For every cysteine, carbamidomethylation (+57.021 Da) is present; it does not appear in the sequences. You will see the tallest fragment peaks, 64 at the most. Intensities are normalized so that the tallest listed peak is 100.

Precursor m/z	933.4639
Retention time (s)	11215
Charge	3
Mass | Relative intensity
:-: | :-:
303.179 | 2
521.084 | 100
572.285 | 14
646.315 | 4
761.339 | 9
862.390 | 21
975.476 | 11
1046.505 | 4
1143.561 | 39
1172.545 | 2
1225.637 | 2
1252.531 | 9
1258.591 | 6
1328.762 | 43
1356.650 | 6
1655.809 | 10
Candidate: AIGEIFVTHQEMLADPALTDDVEQR
Confidence: probable, 90%
Molecular formula: C121H192N32O42S; Intensity explained: 45%; Cleavages seen: 10 of 24; From protein: phosphoenolpyruvate--protein phosphotransferase (fruB, Q88PQ5); Species: Pseudomonas putida; Neutral mass: 2797.370 Da
Interpreted peaks: y10 at 1143.561 | y7 at 862.390 | y10++ at 572.285 | y8 at 975.476 | b15 at 1655.809 | y6 at 761.339 | y11 at 1258.591 | b12 at 1356.650 | y9 at 1046.505 | y5 at 646.315 | y2 at 303.179 | b11 at 1225.637

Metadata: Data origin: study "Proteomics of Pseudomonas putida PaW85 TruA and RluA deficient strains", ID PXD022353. Derived from Pseudomonas putida KT2440. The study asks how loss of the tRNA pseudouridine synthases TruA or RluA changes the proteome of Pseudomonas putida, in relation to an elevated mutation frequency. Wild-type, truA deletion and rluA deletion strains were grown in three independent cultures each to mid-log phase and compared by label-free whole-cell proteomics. The sample: strain: PaW85 (KT2440 isogenic); material: whole cells; genotype: wild type; medium: M9 glucose + casamino acids; time: mid-log phase. The protease here was trypsin. Spectrometer: LTQ Orbitrap XL.